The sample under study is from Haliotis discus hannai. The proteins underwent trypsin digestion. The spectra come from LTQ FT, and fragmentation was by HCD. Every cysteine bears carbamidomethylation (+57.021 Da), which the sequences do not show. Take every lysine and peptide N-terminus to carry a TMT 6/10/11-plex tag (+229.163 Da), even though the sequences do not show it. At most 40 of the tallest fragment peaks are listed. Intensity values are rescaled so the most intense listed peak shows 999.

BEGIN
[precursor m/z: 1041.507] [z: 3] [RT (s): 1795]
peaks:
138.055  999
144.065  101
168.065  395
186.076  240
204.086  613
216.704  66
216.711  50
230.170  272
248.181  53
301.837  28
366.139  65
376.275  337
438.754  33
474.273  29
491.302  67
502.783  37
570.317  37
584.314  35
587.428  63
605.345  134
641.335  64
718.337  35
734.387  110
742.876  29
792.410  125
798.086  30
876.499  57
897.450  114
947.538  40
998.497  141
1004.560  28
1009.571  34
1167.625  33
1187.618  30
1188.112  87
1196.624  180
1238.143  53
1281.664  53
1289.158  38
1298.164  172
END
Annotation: 376.275 y1 | 491.302 y2 | 605.345 y3 | 734.387 y4 | 897.450 y5 | 998.497 y6 | 587.428 b1 | 876.499 b3 | 438.754 b3²⁺ | 947.538 b4 | 474.273 b4²⁺ | 1004.560 b5 | 502.783 b5²⁺ | 1167.625 b6 | 584.314 b6²⁺ | 1281.664 b7 | 641.335 b7²⁺ | 138.055 oxonium HexNAc fragment | 144.065 oxonium HexNAc fragment | 168.065 oxonium HexNAc-2H2O | 186.076 oxonium HexNAc-H2O | 204.086 oxonium HexNAc | 366.139 oxonium HexHexNAc | 798.086 Y0³⁺ | 1196.624 Y0²⁺ | 1298.164 Y1²⁺ | 230.170 cleaved tag
Assignment: KCEAGYN(HexNAc2Hex2)ITYENDK
Posterior probability: 90%
Close rivals: none
Mods: an N-glycan of composition HexNAc2Hex2 on N7
Elemental formula: C124[13C]12H215N24[15N]3O53S
Calculated mass: 3121.4993 Da
Explained intensity: 87%
Bonds covered: 12 of 13
Protein match: Cathepsin B-like cysteine proteinase (R4JJT1)
Residues: 215-228
Observed mass: 3121.499 Da